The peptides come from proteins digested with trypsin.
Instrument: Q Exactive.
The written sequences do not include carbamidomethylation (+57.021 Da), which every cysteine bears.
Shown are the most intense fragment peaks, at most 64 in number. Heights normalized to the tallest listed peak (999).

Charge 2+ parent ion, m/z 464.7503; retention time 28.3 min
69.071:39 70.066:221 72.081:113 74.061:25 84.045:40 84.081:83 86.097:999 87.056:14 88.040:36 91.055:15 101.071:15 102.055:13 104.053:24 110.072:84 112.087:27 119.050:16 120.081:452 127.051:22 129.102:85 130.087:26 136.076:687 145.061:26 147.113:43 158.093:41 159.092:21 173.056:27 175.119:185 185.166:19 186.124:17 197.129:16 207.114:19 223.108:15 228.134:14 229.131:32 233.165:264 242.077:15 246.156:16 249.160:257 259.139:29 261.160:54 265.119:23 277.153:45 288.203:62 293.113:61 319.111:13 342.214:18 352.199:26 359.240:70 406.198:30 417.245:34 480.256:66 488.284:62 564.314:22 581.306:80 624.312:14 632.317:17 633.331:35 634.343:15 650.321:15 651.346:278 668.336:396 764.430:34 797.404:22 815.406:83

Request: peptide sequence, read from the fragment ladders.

For precursor m/z 464.7503 and charge 2+: neutral mass 927.486 Da.

y series, read from the C-terminus, beginning at water plus a proton (19.018):
y1 175.119: +156.101 = R
y? 480.256: +305.137 = a gap, left open
y? 581.306: +101.050 = T
y? 668.336: +87.030 = S
y? 815.406: +147.070 = F
Beyond the last y ion, up to the whole peptide (MH+): 113.09 = L/I

Sequence with mass gaps: LFST<305.137>R. Each L may be isoleucine.

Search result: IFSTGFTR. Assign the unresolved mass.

305.137: GFT, 305.138 by calculation
Peptide mass: 927.481 Da (calculated).

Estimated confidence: high, 99%
Peak assignments: y1 175.12; y4 480.26; y5 581.31; y6 668.34; y7 815.41; b2 261.16; y1-NH3 158.09; y2-NH3 259.14; y6-H2O 650.32; a2 233.17; imm. T 74.06; imm. L/I 86.10; imm. R-NH3 112.09; imm. F 120.08